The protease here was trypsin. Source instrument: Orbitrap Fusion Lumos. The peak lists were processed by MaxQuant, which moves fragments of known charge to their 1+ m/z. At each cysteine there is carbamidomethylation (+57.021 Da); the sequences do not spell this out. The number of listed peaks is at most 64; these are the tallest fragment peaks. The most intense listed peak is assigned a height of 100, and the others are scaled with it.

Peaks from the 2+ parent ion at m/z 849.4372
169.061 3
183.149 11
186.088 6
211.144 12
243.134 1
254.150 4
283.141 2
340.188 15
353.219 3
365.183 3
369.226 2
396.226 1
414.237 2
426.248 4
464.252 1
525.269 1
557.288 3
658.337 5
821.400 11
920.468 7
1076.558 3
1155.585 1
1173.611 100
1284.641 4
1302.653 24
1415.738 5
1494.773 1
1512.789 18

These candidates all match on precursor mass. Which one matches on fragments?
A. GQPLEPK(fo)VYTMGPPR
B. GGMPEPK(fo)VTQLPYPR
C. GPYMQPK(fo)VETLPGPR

A, which is GQPLEPK(fo)VYTMGPPR. Count the b and y ions that match: 15 for A, 0 for B and 1 for C.

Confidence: fairly confident, 90%
Marked peaks:
| m/z | ion |
|---|---|
| 369.226 | y3 |
| 426.248 | y4 |
| 557.288 | y5 |
| 658.337 | y6 |
| 821.400 | y7 |
| 920.468 | y8 |
| 1076.558 | y9 |
| 1173.611 | y10 |
| 1302.653 | y11 |
| 1415.738 | y12 |
| 1512.789 | y13 |
| 186.088 | b2 |
| 283.141 | b3 |
| 396.226 | b4 |
| 525.269 | b5 |
| 1284.641 | y11-H2O |
| 1494.773 | y13-H2O |
| 169.061 | b2-NH3 |
| 183.149 | int PL-CO |
| 211.144 | int PL |
| 243.134 | int LE |
| 254.150 | int PK(fo) |
| 340.188 | int PLE |
| 353.219 | int PK(fo)V |